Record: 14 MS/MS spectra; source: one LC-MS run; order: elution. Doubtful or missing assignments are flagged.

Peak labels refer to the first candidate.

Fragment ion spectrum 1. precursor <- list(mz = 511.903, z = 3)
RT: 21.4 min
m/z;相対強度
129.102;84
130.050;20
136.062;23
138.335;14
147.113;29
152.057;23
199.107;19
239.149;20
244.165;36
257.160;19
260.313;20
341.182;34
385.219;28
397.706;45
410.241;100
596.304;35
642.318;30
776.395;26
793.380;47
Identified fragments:
147.113	y1 +K
244.165	y2 +P
257.160	b2 +KQ
385.219	b3 +Q
642.318	b5 +QE
129.102	y1-H2O
410.241	y4-H3PO4
596.304	y6-H3PO4
397.706	y8-H3PO4^2
239.149	b2-H2O
199.107	internal PT
Best match: KQQQEPTGEPS(ph)PK [very high]
PTMs: phosphorylation on S11; Chemical formula: C61H101N18O26P; Species: Homo sapiens; Residues whose order the peaks leave open: K1-Q2, Q4-E5, P6-S11

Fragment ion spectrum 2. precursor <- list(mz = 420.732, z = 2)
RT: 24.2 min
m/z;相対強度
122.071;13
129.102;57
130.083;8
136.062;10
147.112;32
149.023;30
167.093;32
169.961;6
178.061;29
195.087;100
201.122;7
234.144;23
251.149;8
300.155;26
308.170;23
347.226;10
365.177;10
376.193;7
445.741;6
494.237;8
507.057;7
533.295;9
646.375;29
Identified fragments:
147.112	y1 +K
234.144	y2 +S
533.295	y5 +GLE
646.375	y6 +I
195.087	b2 +HG
308.170	b3 +I
129.102	y1-H2O
167.093	a2
300.155	internal GLE
Best match: HGIGLESK [low]

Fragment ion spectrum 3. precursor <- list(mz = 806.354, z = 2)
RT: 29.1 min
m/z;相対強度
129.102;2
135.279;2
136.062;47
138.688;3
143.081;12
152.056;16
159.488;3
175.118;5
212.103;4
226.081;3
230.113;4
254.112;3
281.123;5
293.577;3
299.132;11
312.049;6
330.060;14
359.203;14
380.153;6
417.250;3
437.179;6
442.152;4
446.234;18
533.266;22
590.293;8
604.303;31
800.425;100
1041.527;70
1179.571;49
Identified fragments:
175.118	y1 +R
359.203	y3 +PS
446.234	y4 +S
533.266	y5 +S
604.303	y6 +A
800.425	y8 +PV
1041.527	y11 +PGS
143.081	b2 +AA
230.113	b3 +S
212.103	b3-H2O
299.132	b4-H2O
Best match: AASSSS(ph)PGSPVASSPSR [moderate]; AASS(ph)SSPGSPVASSPSR [very low]; AASSS(ph)SPGSPVASSPSR [very low]
Species: Homo sapiens

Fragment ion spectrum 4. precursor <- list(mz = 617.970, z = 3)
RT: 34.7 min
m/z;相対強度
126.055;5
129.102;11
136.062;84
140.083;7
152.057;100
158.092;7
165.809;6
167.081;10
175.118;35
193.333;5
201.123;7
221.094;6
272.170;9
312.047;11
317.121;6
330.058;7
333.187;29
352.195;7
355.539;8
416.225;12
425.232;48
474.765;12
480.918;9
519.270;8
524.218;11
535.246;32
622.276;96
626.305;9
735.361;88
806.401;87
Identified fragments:
175.118	y1 +R
333.187	y3 +SA
535.246	y5 +SD
622.276	y6 +S
735.361	y7 +I
806.401	y8 +A
201.123	b2 +VT
524.218	b4 +RS(ph)
158.092	y1-NH3
425.232	b8-H3PO4^2
474.765	b9-H3PO4^2
Best match: VTRS(ph)PPTQVAISSDSAR [moderate]; VTRSPPT(ph)QVAISSDSAR [very low]; VT(ph)RSPPTQVAISSDSAR [very low]
Species: Homo sapiens

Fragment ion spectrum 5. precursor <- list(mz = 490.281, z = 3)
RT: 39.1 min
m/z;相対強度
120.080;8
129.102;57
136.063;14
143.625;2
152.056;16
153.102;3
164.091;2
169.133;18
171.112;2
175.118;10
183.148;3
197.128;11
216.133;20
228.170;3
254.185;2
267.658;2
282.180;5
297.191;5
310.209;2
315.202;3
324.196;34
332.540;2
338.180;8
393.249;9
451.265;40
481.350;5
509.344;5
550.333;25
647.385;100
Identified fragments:
175.118	y1 +R
338.180	y2 +Y
451.265	y3 +L
550.333	y4 +V
647.385	y5 +P
324.196	y5^2
228.170	b2 +KV
315.202	b3 +S
297.191	b3-H2O
509.344	b5-H2O
169.133	internal PV-CO
197.128	internal PV
Best match: KVSIVS(ph)KPVLYR [low]; KVS(ph)IVSKPVLYR [low]
Species: Homo sapiens

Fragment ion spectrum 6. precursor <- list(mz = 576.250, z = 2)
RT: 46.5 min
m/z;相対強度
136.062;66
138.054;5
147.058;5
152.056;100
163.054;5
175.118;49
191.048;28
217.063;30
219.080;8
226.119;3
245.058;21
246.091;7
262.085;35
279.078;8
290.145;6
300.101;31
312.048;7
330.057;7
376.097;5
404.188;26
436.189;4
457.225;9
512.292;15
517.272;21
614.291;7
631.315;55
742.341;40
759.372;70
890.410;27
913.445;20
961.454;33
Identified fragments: no assignments
Best match: no confident match

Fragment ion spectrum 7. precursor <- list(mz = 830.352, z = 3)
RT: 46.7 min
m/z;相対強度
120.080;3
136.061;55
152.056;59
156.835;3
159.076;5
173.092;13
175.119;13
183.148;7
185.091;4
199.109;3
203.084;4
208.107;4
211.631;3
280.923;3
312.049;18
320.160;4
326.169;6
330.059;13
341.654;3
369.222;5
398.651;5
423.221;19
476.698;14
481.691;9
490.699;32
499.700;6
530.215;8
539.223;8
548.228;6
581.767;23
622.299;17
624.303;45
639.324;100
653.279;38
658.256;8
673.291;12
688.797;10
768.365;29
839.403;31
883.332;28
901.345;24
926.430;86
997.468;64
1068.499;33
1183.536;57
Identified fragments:
175.119	y1 +R
639.324	y5
768.365	y6 +E
839.403	y7 +A
926.430	y8 +S
997.468	y9 +A
1068.499	y10 +A
1183.536	y11 +D
173.092	b2 +TA
658.256	b6
622.299	y5-NH3
901.345	b9-H3PO4
499.700	b10-H3PO4^2
548.228	b11-H3PO4^2
159.076	internal AS
326.169	internal PID
423.221	internal PPID
120.080	imm. F
Best match: TATC(cam)HSSSS(ph)PPIDAASAEPYGFR [low]; TATC(cam)HSSS(ph)SPPIDAASAEPYGFR [very low]; TATC(cam)HSS(ph)SSPPIDAASAEPYGFR [very low]
Species: Homo sapiens

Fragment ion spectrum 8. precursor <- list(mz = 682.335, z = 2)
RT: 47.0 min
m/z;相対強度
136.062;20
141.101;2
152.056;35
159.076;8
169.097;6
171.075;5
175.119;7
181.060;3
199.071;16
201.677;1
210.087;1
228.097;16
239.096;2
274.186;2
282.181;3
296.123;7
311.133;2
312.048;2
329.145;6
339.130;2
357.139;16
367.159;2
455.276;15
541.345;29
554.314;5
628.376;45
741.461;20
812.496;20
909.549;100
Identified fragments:
175.119	y1 +R
274.186	y2 +V
541.345	y5 +PAV
628.376	y6 +S
741.461	y7 +L
812.496	y8 +A
909.549	y9 +P
455.276	y9^2
159.076	b2 +TG
554.314	y11-H3PO4^2
228.097	b3-H3PO4
357.139	b4-H3PO4
141.101	internal PA-CO
169.097	internal PA
282.181	internal PAL
Best match: TGS(ph)EPALSPAVVR [very high]
PTMs: phosphorylation on S3; Chemical formula: C55H95N16O22P; Species: Homo sapiens; Residues whose order the peaks leave open: T1-G2, S3-E4, P9-V11

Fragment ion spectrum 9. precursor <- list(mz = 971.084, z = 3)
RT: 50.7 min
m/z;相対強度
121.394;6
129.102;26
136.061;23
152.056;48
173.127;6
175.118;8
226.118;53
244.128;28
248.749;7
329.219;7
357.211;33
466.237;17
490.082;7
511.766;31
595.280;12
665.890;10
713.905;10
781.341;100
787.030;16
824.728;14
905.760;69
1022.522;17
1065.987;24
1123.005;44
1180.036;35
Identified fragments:
175.118	y1 +R
466.237	y4 +GSF
595.280	y5 +E
781.341	y7 +GE
1022.522	y9 +LK
511.766	y9^2
244.128	b3 +GSV
357.211	b4 +I
226.118	b3-H2O
329.219	a4
Best match: GSVILDS(ph)GHLSTASSS(ph)DDLKGEEGSFR [very low]; GSVILDSGHLS(ph)TASSS(ph)DDLKGEEGSFR [very low]; GSVILDS(ph)GHLSTAS(ph)SSDDLKGEEGSFR [very low]; GSVILDS(ph)GHLSTASS(ph)SDDLKGEEGSFR [very low]

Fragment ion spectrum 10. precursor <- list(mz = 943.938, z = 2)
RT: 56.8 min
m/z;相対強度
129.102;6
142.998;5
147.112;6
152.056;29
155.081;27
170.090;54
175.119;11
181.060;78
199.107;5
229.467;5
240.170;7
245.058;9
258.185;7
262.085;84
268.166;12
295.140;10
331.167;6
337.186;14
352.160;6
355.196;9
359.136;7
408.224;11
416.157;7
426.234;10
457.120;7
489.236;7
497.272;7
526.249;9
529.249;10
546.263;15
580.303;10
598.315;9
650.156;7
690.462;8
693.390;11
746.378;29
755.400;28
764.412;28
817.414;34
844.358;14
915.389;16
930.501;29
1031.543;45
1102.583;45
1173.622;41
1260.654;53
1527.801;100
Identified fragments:
175.119	y1 +R
844.358	y8
915.389	y9 +A
262.085	b2 +NM(ox)
359.136	b3 +P
416.157	b4 +G
529.249	b5 +L
331.167	y3-H3PO4
489.236	y5-H3PO4
546.263	y6-H3PO4
746.378	y8-H3PO4
817.414	y9-H3PO4
930.501	y10-H3PO4
1031.543	y11-H3PO4
1102.583	y12-H3PO4
1173.622	y13-H3PO4
1260.654	y14-H3PO4
1527.801	y17-H3PO4
764.412	y17-H3PO4^2
245.058	b2-NH3
295.140	b3-CH4SO
352.160	b4-CH4SO
155.081	internal PG
268.166	internal PGL
355.196	internal PGLS
426.234	internal PGLSA
497.272	internal PGLSAA
Best match: NM(ox)PGLSAATLASLGGTSS(ph)R [low]; NM(ox)PGLSAATLASLGGTS(ph)SR [low]; NM(ox)PGLSAATLASLGGT(ph)SSR [very low]
Species: Homo sapiens

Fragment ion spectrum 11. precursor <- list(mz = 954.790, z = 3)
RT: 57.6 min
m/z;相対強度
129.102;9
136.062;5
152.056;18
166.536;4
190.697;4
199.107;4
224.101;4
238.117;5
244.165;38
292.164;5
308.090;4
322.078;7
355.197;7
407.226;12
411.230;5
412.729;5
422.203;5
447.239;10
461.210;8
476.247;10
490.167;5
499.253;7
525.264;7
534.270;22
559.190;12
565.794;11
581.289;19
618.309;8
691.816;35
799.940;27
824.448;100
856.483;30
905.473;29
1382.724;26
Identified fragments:
244.165	y2 +PK
824.448	y8
412.729	y8^2
618.309	b6
129.102	y1-H2O
355.197	y3-H2O
447.239	y9-H3PO4^2
691.816	y14-H2O^2
499.253	b5-H2O
534.270	b11-H3PO4^2
199.107	internal TP
581.289	internal PPGSLE
Best match: KADTTTPT(ph)PTAILAPGSPAS(ph)PPGSLEPK [very low]; KADTTTPT(ph)PTAILAPGS(ph)PASPPGSLEPK [very low]; KADTTTPTPTAILAPGS(ph)PAS(ph)PPGSLEPK [very low]

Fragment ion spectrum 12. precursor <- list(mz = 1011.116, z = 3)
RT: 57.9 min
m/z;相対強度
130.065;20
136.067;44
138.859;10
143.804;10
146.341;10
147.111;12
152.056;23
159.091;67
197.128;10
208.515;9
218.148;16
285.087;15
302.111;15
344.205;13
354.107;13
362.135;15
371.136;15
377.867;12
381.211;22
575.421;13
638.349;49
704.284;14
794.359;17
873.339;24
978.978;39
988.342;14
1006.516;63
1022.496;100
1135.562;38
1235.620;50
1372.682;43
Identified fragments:
147.111	y1 +K
218.148	y2 +A
381.211	y3 +Y
638.349	y6 +GSL
1006.516	y10
1235.620	y12 +TQ
1372.682	y13 +H
978.978	y19^2
1022.496	y20^2 +S
302.111	b2 +WD
988.342	b7
371.136	b3-H3PO4
197.128	internal PV
159.091	imm. W
Best match: WDS(ph)YENLSADGEVLHTQGPVDGSLYAK [low]; WDSY(ph)ENLSADGEVLHTQGPVDGSLYAK [low]
Species: Homo sapiens

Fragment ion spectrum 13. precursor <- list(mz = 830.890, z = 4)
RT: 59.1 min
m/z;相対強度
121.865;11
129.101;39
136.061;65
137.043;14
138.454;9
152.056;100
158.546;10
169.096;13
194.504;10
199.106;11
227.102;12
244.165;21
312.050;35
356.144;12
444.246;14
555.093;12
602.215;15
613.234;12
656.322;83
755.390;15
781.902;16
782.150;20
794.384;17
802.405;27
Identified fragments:
244.165	y2 +PK
444.246	y4 +EA
656.322	y6 +PD
755.390	y7 +V
794.384	y21^3
227.102	b2 +PE
356.144	b3 +E
602.215	b5 +MD
129.101	y1-H2O
199.106	a2
Best match: PEEMDKPLIS(ph)LHLVDS(ph)DSSLAKVPDEAPK [very low]; PEEMDKPLIS(ph)LHLVDSDS(ph)SLAKVPDEAPK [very low]; PEEMDKPLIS(ph)LHLVDSDSS(ph)LAKVPDEAPK [very low]; PEEMDKPLISLHLVDS(ph)DS(ph)SLAKVPDEAPK [very low]

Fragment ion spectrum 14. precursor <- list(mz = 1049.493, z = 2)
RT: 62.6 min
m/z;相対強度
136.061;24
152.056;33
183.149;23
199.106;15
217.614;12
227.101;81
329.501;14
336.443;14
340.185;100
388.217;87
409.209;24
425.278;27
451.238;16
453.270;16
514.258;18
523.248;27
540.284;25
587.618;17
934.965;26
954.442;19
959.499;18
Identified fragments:
388.217	y4
954.442	y9
340.185	b3 +IPE
453.270	b4 +I
183.149	a2
425.278	a4
Best match: IPEISIQDM(ox)TAQVTS(ph)PSGK [low]

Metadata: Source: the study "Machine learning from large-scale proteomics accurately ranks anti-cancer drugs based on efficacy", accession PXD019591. Material from Homo sapiens was analysed. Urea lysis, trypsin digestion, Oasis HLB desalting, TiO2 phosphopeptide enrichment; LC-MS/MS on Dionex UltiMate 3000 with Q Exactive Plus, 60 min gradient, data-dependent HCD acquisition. Experimental condition: material: cancer cell line. The peptides result from digestion with trypsin. The mass spectrometer was Q Exactive Plus.